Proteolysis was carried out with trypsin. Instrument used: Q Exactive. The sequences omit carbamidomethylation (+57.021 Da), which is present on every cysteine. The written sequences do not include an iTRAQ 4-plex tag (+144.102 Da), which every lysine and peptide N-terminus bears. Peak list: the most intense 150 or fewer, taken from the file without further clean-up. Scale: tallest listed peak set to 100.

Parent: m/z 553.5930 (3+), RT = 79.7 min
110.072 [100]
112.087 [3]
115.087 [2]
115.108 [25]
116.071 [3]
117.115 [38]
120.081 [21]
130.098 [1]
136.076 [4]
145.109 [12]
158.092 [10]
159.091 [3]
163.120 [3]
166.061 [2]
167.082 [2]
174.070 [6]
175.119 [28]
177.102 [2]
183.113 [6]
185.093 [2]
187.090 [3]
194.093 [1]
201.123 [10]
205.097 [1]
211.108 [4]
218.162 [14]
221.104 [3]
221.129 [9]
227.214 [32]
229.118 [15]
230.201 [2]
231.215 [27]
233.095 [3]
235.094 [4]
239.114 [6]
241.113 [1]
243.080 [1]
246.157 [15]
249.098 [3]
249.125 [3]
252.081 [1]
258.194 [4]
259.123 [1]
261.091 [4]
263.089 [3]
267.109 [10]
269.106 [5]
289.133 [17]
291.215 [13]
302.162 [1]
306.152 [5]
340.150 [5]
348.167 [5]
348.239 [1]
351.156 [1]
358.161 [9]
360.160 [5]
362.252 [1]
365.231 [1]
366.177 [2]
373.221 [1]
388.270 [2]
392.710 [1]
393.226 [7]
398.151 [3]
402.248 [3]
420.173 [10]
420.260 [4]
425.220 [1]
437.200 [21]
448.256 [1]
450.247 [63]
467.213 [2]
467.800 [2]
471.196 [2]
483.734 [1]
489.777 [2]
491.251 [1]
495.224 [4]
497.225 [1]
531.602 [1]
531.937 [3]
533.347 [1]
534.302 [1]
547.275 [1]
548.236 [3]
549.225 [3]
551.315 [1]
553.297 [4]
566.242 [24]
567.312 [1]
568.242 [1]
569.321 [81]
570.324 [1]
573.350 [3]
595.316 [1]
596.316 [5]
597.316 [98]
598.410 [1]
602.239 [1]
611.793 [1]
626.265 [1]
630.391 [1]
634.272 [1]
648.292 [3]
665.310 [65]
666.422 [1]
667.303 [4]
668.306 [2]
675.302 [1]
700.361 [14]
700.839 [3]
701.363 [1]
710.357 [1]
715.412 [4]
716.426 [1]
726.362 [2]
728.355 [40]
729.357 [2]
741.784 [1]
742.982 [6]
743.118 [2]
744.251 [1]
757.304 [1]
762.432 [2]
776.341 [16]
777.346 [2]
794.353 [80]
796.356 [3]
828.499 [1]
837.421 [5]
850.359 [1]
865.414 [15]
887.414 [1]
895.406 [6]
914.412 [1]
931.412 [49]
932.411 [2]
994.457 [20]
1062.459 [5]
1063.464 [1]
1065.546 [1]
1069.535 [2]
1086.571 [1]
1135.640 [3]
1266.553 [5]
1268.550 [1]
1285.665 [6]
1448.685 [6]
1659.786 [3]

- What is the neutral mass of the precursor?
  A neutral mass of 1657.757 Da follows from (m/z − 1.00728) × 3.

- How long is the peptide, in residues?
  Its length is 12 residues.

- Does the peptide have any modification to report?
  None.

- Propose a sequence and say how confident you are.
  {"TFGFMHEVEMMR": "99%"}

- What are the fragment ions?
  y1 at 175.119 | y3 at 437.200 | y4 at 566.242 | y5 at 665.310 | y6 at 794.353 | y7 at 931.412 | y8 at 1062.459 | y10 at 1266.553 | b1 at 246.157 | b2 at 393.226 | b3 at 450.247 | b4 at 597.316 | b5 at 728.355 | b6 at 865.414 | b7 at 994.457 | b9(2+) at 611.793 | y1-NH3 at 158.092 | y2-NH3 at 289.133 | y3-NH3 at 420.173 | y4-H2O at 548.236 | y6-H2O at 776.341 | a1 at 218.162 | a2 at 365.231 | a4 at 569.321 | a5 at 700.361 | a6 at 837.421 | int FG-CO at 177.102 | int EV-CO at 201.123 | int FG at 205.097 | int EV-H2O at 211.108 | int EV at 229.118 | int EM-CO at 233.095 | int MM-CO at 235.094 | int HE-CO at 239.114 | int MH-CO at 241.113 | int EM-H2O at 243.080 | int HE-H2O at 249.098 | int EM at 261.091 | int MM at 263.089 | int HE at 267.109 | int MH at 269.106 | int EVE-H2O at 340.150 | int HEV-H2O at 348.167 | int EVE at 358.161 | int VEM at 360.160 | int HEV at 366.177 | int MHE at 398.151 | H immonium at 110.072 | R-NH3 immonium at 112.087 | F immonium at 120.081 | whole tag at 145.109 | tag reporter at 115.108 | tag reporter at 117.115 | a4+i at 570.324 | a5+i at 701.363 | b5+i at 729.357 | y6-H2O+i at 777.346 | y7+i at 932.411 | y8+i at 1063.464

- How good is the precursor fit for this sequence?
  The expected m/z is 553.5918, making the error +2.1 ppm.